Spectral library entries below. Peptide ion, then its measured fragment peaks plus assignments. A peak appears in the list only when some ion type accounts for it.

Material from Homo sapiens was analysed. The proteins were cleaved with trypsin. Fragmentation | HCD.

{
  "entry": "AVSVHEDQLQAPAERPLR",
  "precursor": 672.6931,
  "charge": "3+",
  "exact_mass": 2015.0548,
  "mz": [110.073, 143.115, 171.110, 175.116, 237.134, 240.133, 258.144, 267.108, 271.181, 324.166, 339.201, 382.134, 385.254, 411.234, 419.747, 455.264, 466.275, 494.270, 519.294, 541.354, 575.835, 586.977, 587.311, 615.987, 631.356, 639.865, 649.011, 697.378, 752.895, 753.390, 761.899, 821.463, 821.916, 830.428, 838.484, 866.396, 879.963, 892.497, 923.478, 1020.550],
  "intensity": [102, 353, 206, 249, 79, 289, 351, 115, 76, 126, 87, 63, 128, 55, 141, 52, 98, 83, 90, 59, 110, 72, 98, 197, 62, 454, 88, 544, 88, 109, 1000, 245, 124, 923, 139, 76, 126, 69, 438, 65],
  "annotation": ["immonium H", "a(2)", "b(2)", "y(1)", "int(VH)", "b(3)-H2O", "b(3)", "int(HE)", "y(4)++", "int(SVH)", "b(4)-H2O", "int(HED)", "y(3)", "y(7)-NH3++", "y(7)++", "y(8)++", "a(5)", "b(5)", "y(9)++", "y(4)", "y(10)++", "y(15)+++", "y(15)+++ 13C", "y(16)+++", "y(11)-NH3++", "y(11)++", "y(17)+++", "y(12)++", "y(13)-H2O++", "y(13)-NH3++", "y(13)++", "y(7)-NH3", "y(14)-NH3++", "y(14)++", "y(7)", "b(8)", "y(15)++", "y(8)-NH3", "y(16)++", "y(9)-NH3"]
}
Reliability: 0.99

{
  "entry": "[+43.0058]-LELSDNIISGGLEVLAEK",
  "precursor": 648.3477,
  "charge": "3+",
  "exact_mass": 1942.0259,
  "mz": [129.102, 147.112, 157.096, 201.123, 230.076, 243.132, 258.145, 286.138, 317.107, 343.161, 347.193, 371.229, 399.220, 430.191, 456.245, 460.273, 559.341, 583.279, 688.381, 828.410, 858.496, 915.507, 1002.541, 1115.629],
  "intensity": [513, 107, 546, 64, 86, 100, 78, 499, 238, 85, 236, 69, 217, 263, 56, 190, 217, 59, 86, 291, 89, 405, 1000, 273],
  "annotation": ["a(1)", "y(1)", "b(1)", "int(LS)", "int(DN)", "int(EL)", "a(2)", "b(2)", "int(SDN)", "int(DNI)", "y(3)", "a(3)", "b(3)", "int(LSDN)", "int(DNII)", "y(4)", "y(5)", "b(5)-H2O", "y(6)", "b(7)", "y(8)", "y(9)", "y(10)", "y(11)"]
}
Reliability: 0.99

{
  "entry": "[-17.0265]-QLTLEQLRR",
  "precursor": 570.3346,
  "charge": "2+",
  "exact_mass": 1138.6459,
  "mz": [112.088, 157.110, 158.093, 175.120, 187.145, 197.130, 215.140, 225.125, 243.136, 286.687, 298.177, 308.162, 314.195, 326.173, 331.222, 344.184, 351.208, 399.239, 407.751, 411.262, 421.247, 427.280, 439.259, 444.306, 449.760, 458.276, 555.340, 561.330, 568.305, 572.364, 684.384, 701.412, 797.469, 937.556, 965.549],
  "intensity": [146, 32, 31, 1000, 212, 136, 178, 68, 136, 753, 58, 92, 166, 464, 34, 88, 102, 59, 90, 196, 179, 233, 239, 63, 108, 113, 625, 392, 167, 96, 985, 98, 258, 78, 483],
  "annotation": ["immonium R-NH3", "y(1)-H2O", "y(1)-NH3", "y(1)", "int(LT-CO)", "a(2)", "int(LT)", "b(2)", "int(LE)", "y(4)++", "a(3)", "b(3)-H2O", "y(2)-NH3", "b(3)", "y(2)", "int(TLE)", "y(5)++", "y(6)-NH3++", "y(6)++", "a(4)", "b(4)-H2O", "y(3)-NH3", "b(4)", "y(3)", "y(7)-NH3++", "y(7)++", "y(4)-NH3", "prec-H2O++", "b(5)", "y(4)", "y(5)-NH3", "y(5)", "y(6)-NH3", "a(8)", "b(8)"]
}
Reliability: 0.99

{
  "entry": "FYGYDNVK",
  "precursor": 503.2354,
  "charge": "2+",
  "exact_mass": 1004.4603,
  "mz": [120.081, 129.102, 130.086, 136.075, 147.112, 186.123, 193.097, 214.118, 221.092, 230.076, 246.180, 279.097, 283.143, 311.137, 336.116, 343.196, 360.222, 393.141, 450.160, 458.225, 475.249, 638.315, 678.305, 695.334, 858.395],
  "intensity": [1000, 31, 18, 965, 49, 25, 57, 22, 51, 49, 41, 10, 812, 52, 32, 42, 107, 21, 66, 34, 74, 54, 32, 665, 116],
  "annotation": ["immonium F", "y(1)-H2O", "y(1)-NH3", "immonium Y", "y(1)", "int(NV-CO)", "int(YG-CO)", "int(NV)", "int(YG)", "int(DN)", "y(2)", "int(YD)", "a(2)", "b(2)", "int(GYD)", "y(3)-NH3", "y(3)", "int(YDN)", "int(GYDN)", "y(4)-NH3", "y(4)", "y(5)", "y(6)-NH3", "y(6)", "y(7)"]
}
Reliability: 0.99

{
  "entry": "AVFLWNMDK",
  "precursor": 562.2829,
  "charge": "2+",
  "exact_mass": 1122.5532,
  "mz": [120.081, 129.102, 130.086, 143.117, 147.112, 159.091, 171.112, 233.164, 261.158, 262.138, 318.180, 393.178, 490.193, 507.222, 547.193, 676.271, 693.299, 806.385, 953.453],
  "intensity": [710, 280, 48, 799, 114, 182, 377, 388, 147, 50, 225, 160, 45, 296, 37, 45, 1000, 464, 777],
  "annotation": ["immonium F", "y(1)-H2O", "y(1)-NH3", "a(2)", "y(1)", "immonium W", "b(2)", "int(FL-CO)", "int(FL)", "y(2)", "b(3)", "y(3)", "y(4)-NH3", "y(4)", "int(WNMD)", "y(5)-NH3", "y(5)", "y(6)", "y(7)"]
}
Reliability: 0.99